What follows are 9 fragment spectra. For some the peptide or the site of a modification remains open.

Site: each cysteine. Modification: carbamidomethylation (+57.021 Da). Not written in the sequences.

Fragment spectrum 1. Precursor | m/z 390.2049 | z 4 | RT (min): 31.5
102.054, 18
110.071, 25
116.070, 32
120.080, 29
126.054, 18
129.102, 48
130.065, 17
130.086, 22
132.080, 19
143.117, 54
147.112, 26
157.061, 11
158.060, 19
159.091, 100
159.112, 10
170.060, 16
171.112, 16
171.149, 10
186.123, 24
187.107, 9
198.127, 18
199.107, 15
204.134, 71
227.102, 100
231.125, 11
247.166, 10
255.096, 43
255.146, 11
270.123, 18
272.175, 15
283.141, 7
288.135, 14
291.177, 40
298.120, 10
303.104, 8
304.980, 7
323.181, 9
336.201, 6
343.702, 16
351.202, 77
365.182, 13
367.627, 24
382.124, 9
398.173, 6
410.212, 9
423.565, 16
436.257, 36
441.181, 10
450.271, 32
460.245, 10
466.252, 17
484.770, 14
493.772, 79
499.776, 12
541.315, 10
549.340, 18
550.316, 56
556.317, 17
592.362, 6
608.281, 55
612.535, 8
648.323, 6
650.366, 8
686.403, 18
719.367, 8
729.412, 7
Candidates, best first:
#1 (+42.01)-TEWLDGKHVVFGK: 0.99
Calculated monoisotopic mass: 1556.7987 Da | Observed mass: 1556.790 Da
Fragment ions:
159.09 → imm(W)
493.77 → y9^2+
351.20 → y3
204.13 → y2
550.32 → y10^2+
129.10 → y1-H2O
255.10 → b2-H2O
291.18 → y8^3+
436.26 → y8^2+
116.07 → a1
450.27 → y4
120.08 → imm(F)
147.11 → y1
110.07 → imm(H)
186.12 → y2-H2O
130.09 → y1-NH3
549.34 → y5
686.40 → y6
102.05 → imm(E)
343.70 → y6^2+
484.77 → y9-H2O^2+
441.18 → b3-H2O
541.32 → y10-H2O^2+
323.18 → internal GKH
187.11 → y2-NH3
336.20 → internal HVV

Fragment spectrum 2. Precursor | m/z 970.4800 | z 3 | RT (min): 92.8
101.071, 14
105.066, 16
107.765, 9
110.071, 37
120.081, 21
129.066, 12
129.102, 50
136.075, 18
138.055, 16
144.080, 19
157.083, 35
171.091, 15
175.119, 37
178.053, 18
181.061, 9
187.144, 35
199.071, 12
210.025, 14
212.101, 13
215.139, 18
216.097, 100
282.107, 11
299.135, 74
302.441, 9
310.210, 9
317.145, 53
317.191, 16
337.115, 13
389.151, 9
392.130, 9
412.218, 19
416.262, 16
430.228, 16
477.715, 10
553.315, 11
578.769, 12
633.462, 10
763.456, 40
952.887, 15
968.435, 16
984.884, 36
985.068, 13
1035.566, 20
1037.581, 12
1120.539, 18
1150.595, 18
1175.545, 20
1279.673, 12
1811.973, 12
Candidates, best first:
#1 SQTLIQNGGEIDCVDKDGNTPLHVAAR picked at isotope +1: 0.85
#2 SQTLIQN(+0.98)GGEIDCVDKDGNTPLHVAAR: 0.05
Calculated monoisotopic mass: 2907.4145 Da | Observed mass: 2908.418 Da (M+1 peak)
Fragment ions (best match):
216.10 → b2
299.14 → b3-H2O
317.15 → b3
763.46 → y7
175.12 → y1
110.07 → imm(H)
187.14 → internal TL-CO
1035.57 → y10
412.22 → b4-H2O
215.14 → internal TL
1150.60 → y11
317.19 → y3
430.23 → b4
416.26 → y4
101.07 → imm(Q)
199.07 → b2-NH3
553.32 → y5
389.15 → internal IDC

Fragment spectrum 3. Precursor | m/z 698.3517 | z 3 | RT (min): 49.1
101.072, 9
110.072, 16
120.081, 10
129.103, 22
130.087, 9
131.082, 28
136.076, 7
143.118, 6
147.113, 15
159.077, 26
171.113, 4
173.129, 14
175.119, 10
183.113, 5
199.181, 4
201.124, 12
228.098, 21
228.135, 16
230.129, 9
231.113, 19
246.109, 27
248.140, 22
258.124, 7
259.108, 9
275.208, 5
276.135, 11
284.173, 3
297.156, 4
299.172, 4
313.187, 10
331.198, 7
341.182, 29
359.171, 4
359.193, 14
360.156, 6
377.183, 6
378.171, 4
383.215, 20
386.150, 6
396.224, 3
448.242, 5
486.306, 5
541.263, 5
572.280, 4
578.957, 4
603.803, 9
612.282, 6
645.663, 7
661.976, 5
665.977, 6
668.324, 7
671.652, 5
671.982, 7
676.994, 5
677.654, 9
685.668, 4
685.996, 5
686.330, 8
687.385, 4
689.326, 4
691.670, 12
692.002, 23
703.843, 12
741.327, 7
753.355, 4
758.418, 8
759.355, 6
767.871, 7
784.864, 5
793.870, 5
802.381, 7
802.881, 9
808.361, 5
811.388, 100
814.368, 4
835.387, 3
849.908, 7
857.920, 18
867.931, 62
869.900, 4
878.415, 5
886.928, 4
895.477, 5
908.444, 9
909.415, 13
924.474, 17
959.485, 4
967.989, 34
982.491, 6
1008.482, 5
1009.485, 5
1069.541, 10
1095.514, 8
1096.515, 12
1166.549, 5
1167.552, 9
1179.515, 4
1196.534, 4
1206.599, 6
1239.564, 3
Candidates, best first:
#1 SASLISQAEHSLKENDHAR: 0.99
Calculated monoisotopic mass: 2092.0297 Da | Observed mass: 2092.033 Da
Fragment ions:
811.39 → y14^2+
867.93 → y15^2+
967.99 → y17^2+
341.18 → b4-H2O
131.08 → a2
246.11 → b3
159.08 → b2
228.10 → b3-H2O
383.22 → y3
924.47 → y16^2+
110.07 → imm(H)
359.19 → b4
173.13 → internal SL-CO
703.84 → y12^2+
201.12 → internal SL
175.12 → y1
1069.54 → y9
802.88 → y14-NH3^2+
603.80 → y10^2+
101.07 → imm(Q)
767.87 → y13^2+
741.33 → y6
802.38 → y14-H2O^2+
668.32 → y11^2+
645.66 → y17^3+
331.20 → a4
759.36 → y13-NH3^2+
1206.60 → y10
612.28 → y5
183.11 → internal SL-H2O
959.49 → y17-NH3^2+

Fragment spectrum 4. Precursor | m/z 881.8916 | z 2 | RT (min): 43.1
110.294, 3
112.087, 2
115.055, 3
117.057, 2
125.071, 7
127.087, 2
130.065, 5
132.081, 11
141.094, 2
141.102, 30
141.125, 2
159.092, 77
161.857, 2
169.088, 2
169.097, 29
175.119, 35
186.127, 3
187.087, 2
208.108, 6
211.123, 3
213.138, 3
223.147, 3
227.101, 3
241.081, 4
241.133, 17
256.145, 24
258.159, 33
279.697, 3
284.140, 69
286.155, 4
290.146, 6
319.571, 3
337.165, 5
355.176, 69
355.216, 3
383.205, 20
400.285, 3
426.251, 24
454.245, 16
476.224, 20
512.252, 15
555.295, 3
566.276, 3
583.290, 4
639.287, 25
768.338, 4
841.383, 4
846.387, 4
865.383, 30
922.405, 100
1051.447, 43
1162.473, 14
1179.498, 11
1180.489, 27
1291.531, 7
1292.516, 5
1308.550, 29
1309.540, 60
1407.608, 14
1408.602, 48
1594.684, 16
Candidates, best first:
#1 APWVEQ(+0.98)EGPEYWDR: 0.99
Calculated monoisotopic mass: 1761.7635 Da | Observed mass: 1761.769 Da
Fragment ions:
922.41 → y7
159.09 → imm(W)
284.14 → internal PW
355.18 → b3
1309.54 → y10
1408.60 → y11
1051.45 → y8
175.12 → y1
258.16 → internal WV-CO
141.10 → a2
865.38 → y6
169.10 → b2
1180.49 → y9
639.29 → y4
256.15 → internal PW-CO
426.25 → a4
383.21 → internal PWV
476.22 → y3
1594.68 → y12
454.25 → b4
512.25 → internal PWVE
1162.47 → y9-H2O
1291.53 → y10-H2O
290.15 → y2
1292.52 → y10-NH3
337.17 → b3-H2O
583.29 → b5
768.34 → y5
286.16 → internal WV
555.30 → a5
227.10 → internal PE
112.09 → imm(R-NH3)

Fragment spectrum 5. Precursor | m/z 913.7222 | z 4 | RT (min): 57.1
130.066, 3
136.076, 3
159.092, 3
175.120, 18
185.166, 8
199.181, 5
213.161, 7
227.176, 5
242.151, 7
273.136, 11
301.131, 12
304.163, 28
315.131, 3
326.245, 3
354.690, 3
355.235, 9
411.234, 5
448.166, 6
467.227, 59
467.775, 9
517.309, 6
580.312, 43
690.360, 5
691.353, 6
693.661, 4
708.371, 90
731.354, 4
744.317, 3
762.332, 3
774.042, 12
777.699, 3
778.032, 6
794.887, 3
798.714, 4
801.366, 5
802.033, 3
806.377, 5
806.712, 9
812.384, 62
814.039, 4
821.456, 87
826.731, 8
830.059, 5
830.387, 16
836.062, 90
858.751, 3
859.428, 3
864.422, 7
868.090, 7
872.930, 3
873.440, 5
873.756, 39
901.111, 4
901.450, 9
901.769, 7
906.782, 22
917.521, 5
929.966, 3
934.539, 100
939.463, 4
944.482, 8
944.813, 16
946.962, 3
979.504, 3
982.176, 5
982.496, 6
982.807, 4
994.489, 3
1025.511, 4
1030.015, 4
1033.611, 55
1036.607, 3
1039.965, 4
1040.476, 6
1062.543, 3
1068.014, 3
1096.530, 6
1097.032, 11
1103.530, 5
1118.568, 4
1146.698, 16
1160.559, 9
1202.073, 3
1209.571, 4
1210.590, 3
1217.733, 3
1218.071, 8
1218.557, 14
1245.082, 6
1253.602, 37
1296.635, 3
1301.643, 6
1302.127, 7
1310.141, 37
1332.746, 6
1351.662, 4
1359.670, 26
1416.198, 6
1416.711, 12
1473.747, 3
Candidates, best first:
#1 NWM(+15.99)NSLGVNPHVNHLYADLQDALVILQLYER: 0.99
Calculated monoisotopic mass: 3650.8304 Da | Observed mass: 3650.860 Da
Fragment ions:
934.54 → y7
836.06 → b22^3+
708.37 → y5
821.46 → y6
812.38 → b21^3+
467.23 → y3
1033.61 → y8
580.31 → y4
873.76 → b23^3+
1310.14 → b23^2+
1253.60 → b22^2+
304.16 → y2
1359.67 → b24^2+
906.78 → b24^3+
175.12 → y1
944.81 → b25^3+ isotope
1146.70 → y9
301.13 → b2
1416.71 → b25^2+ isotope
774.04 → b20^3+
273.14 → a2
1097.03 → b19^2+ isotope
355.24 → internal ILQ
1160.56 → b20^2+
467.78 → y7^2+
185.17 → internal LV-CO
1218.07 → b21^2+
944.48 → b25^3+
213.16 → internal LV
242.15 → internal LQ
1096.53 → b19^2+
1416.20 → b25^2+
691.35 → y5-NH3
448.17 → b3
517.31 → y8^2+
1245.08 → b22-NH3^2+
1332.75 → y11
1301.64 → b12-CH4SO
690.36 → y5-H2O
411.23 → y6^2+
227.18 → internal IL
199.18 → internal IL-CO
982.18 → b26^3+
917.52 → y7-NH3
1209.57 → b21-NH3^2+
693.66 → b18^3+
731.35 → b19^3+
315.13 → internal QDA
762.33 → b6
326.25 → internal LVI
1062.54 → b28^3+
354.69 → y5^2+
1217.73 → y10
744.32 → b6-H2O
159.09 → imm(W)
136.08 → imm(Y)
946.96 → b16^2+

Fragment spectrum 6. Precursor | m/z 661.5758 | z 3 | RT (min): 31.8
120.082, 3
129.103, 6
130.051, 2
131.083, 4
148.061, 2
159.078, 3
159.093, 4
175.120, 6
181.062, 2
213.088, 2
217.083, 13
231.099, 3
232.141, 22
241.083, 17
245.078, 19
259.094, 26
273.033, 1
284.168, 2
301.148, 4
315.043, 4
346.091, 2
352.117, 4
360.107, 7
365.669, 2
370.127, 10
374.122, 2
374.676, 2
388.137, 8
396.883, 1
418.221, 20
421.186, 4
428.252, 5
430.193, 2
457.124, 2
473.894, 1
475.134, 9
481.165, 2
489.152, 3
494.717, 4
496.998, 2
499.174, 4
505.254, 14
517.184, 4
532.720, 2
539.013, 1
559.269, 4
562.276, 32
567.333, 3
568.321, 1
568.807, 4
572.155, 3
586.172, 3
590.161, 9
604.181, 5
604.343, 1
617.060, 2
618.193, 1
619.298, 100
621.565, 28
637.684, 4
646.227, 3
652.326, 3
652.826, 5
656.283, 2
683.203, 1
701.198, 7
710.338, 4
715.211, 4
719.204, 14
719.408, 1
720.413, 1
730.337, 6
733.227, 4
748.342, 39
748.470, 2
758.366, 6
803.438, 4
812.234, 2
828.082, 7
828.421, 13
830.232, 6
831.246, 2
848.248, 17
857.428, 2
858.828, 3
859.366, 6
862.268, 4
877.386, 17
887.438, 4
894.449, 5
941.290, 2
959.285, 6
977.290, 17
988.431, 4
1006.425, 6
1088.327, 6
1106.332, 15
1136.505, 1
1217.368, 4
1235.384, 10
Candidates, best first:
#1 DEDDDEEEEEEGGSWGR: 0.99
Calculated monoisotopic mass: 1981.6933 Da | Observed mass: 1981.706 Da
Fragment ions:
619.30 → y6
748.34 → y7
562.28 → y5
259.09 → internal EE
232.14 → y2
418.22 → y3
245.08 → b2
877.39 → y8
848.25 → b7
977.29 → b8
241.08 → internal EE-H2O
1106.33 → b9
719.20 → b6
505.25 → y4
217.08 → a2
1235.38 → b10
370.13 → internal EEE-H2O
590.16 → b5
475.13 → b4
388.14 → internal EEE
360.11 → b3
701.20 → b6-H2O
1088.33 → b9-H2O
175.12 → y1
830.23 → b7-H2O
959.29 → b8-H2O
730.34 → y7-H2O
1006.43 → y9
859.37 → y8-H2O
517.18 → internal EEEE
301.15 → y6-H2O^2+
159.09 → imm(W)
1217.37 → b10-H2O
494.72 → y9-H2O^2+
572.16 → b5-H2O
231.10 → internal EE-CO
489.15 → internal DDEE
457.12 → b4-H2O
365.67 → y7-H2O^2+
430.19 → y8-H2O^2+
346.09 → internal DDD
374.68 → y7^2+
374.12 → internal DEE

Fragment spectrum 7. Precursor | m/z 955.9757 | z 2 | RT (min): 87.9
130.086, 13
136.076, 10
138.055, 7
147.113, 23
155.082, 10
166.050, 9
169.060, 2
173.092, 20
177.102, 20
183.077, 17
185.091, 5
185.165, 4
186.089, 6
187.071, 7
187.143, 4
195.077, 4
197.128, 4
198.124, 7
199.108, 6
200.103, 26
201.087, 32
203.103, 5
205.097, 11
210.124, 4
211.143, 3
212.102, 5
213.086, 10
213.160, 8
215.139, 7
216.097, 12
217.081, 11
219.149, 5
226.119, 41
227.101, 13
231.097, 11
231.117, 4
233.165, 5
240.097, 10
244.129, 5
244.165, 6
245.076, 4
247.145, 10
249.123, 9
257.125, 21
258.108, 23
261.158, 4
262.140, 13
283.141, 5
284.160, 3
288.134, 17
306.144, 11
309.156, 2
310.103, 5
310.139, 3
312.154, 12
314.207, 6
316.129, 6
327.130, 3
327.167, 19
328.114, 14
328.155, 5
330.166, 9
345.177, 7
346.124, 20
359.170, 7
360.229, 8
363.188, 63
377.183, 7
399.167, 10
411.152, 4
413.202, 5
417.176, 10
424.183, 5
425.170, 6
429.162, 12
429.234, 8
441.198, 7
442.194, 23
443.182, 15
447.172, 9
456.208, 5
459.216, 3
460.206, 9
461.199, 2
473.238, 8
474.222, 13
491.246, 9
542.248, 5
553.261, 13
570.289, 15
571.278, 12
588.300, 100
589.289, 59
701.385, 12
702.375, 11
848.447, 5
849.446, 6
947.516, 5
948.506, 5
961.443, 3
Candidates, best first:
#1 AQGFTEDTIVFLPQTDK picked at isotope +1: 0.50
#2 AQ(+0.98)GFTEDTIVFLPQTDK: 0.40
Observed mass: 1909.937 Da (M+1 peak)
Fragment ions (best match):
588.30 → y5
363.19 → y3
200.10 → b2
442.19 → internal PQTD
147.11 → y1
257.13 → b3
346.12 → internal TED
327.17 → internal PQT
288.13 → internal GFT-H2O
183.08 → b2-NH3
570.29 → y5-H2O
328.11 → internal TED-H2O
474.22 → y4-NH3
262.14 → y2
130.09 → y1-NH3
571.28 → y5-NH3
701.39 → y6
312.15 → internal DTI-H2O
306.14 → internal GFT
240.10 → b3-NH3
491.25 → y4
330.17 → internal DTI
447.17 → internal TEDT
360.23 → internal IVF
473.24 → y4-H2O
429.23 → internal DTIV
345.18 → y3-H2O
314.21 → internal TIV
849.45 → y7 isotope
848.45 → y7
947.52 → y8
244.13 → y2-H2O
309.16 → internal PQT-H2O

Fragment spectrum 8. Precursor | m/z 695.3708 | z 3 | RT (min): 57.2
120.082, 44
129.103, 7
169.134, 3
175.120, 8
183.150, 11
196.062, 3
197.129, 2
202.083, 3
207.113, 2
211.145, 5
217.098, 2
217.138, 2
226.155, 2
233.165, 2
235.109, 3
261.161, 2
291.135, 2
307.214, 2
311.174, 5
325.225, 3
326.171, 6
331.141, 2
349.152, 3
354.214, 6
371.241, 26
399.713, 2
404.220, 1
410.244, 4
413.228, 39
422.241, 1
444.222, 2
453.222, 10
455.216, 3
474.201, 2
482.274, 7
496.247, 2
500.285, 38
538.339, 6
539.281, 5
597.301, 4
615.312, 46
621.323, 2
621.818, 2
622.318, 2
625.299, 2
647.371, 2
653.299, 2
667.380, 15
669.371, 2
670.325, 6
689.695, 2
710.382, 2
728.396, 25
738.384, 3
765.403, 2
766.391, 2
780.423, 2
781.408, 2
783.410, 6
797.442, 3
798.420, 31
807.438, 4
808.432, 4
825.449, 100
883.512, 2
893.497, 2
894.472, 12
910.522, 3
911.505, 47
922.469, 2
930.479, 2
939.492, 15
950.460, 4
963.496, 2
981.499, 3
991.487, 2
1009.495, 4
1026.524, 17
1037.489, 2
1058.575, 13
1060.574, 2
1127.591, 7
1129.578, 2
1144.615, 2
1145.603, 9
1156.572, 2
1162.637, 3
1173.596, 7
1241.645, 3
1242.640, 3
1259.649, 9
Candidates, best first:
#1 KPVNVQ(+0.98)MLFSNPLDEPVR: 0.95
Calculated monoisotopic mass: 2083.0772 Da | Observed mass: 2083.091 Da
Fragment ions:
825.45 → y7
911.51 → b8
615.31 → y5
120.08 → imm(F)
413.23 → y7^2+
500.29 → y4
798.42 → b7
371.24 → y3
728.40 → y6
1026.52 → y9
667.38 → b6
939.49 → y8
1058.58 → b9
894.47 → b8-NH3
183.15 → internal PL-CO
1259.65 → b11
1145.60 → b10
175.12 → y1
482.27 → y4-H2O
1127.59 → b10-H2O
1173.60 → y10
538.34 → b5
354.21 → y3-NH3
326.17 → internal PLD
670.33 → internal PVNVQ(+0.98)M
211.15 → internal PL
311.17 → internal PVN
539.28 → internal PVNVQ(+0.98)
807.44 → y7-H2O
410.24 → internal PVNV
597.30 → y5-H2O
1009.50 → y9-NH3
1242.64 → b11-H2O isotope
1241.65 → b11-H2O
235.11 → internal FS
202.08 → internal SN
455.22 → internal PLDE
169.13 → internal PV-CO
349.15 → internal FSN
325.23 → b3
622.32 → b11-NH3^2+ isotope
307.21 → b3-H2O
883.51 → a8
197.13 → internal PV
893.50 → b8-H2O
1156.57 → y10-NH3
331.14 → internal FSN-H2O
207.11 → internal FS-CO
689.70 → parent-NH3^3+
217.10 → internal FS-H2O
922.47 → y8-NH3
621.82 → b11-NH3^2+
226.16 → b2
399.71 → b7^2+
474.20 → internal NVQ(+0.98)M
621.32 → b11-H2O^2+
261.16 → b5-NH3^2+
710.38 → y6-H2O
404.22 → y7-H2O^2+
422.24 → b4-NH3

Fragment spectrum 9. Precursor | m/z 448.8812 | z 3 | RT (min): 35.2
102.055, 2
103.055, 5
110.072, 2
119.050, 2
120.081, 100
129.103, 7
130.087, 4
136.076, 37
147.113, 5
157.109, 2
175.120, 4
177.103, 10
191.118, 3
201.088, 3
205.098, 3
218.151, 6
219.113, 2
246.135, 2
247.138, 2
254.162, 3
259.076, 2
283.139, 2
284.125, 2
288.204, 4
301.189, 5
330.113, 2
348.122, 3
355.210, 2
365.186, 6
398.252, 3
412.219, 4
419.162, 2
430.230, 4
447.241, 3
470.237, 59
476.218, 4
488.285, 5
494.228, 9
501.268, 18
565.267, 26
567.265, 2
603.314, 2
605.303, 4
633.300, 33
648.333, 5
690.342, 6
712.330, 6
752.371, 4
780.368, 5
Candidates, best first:
#1 RPTDYFAEM(+15.99)AK: 0.99
Calculated monoisotopic mass: 1343.6180 Da | Observed mass: 1343.622 Da
Fragment ions:
120.08 → imm(F)
470.24 → b4
136.08 → imm(Y)
633.30 → b5
565.27 → y5
501.27 → y5-CH4SO
494.23 → y4
129.10 → y1-H2O
365.19 → y3
218.15 → y2
712.33 → y6
780.37 → b6
301.19 → y3-CH4SO
648.33 → y6-CH4SO
147.11 → y1
476.22 → y4-H2O
752.37 → a6
430.23 → y4-CH4SO
130.09 → y1-NH3
605.30 → a5
254.16 → b2
348.12 → internal AEM(+15.99)
191.12 → internal FA-CO
201.09 → internal AE
283.14 → y5^2+
355.21 → b3
102.06 → imm(E)
419.16 → internal AEM(+15.99)A
330.11 → internal AEM(+15.99)-H2O
219.11 → internal FA

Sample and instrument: The sample was taken from Homo sapiens. Digest: trypsin. The technique used to fragment the peptides was HCD.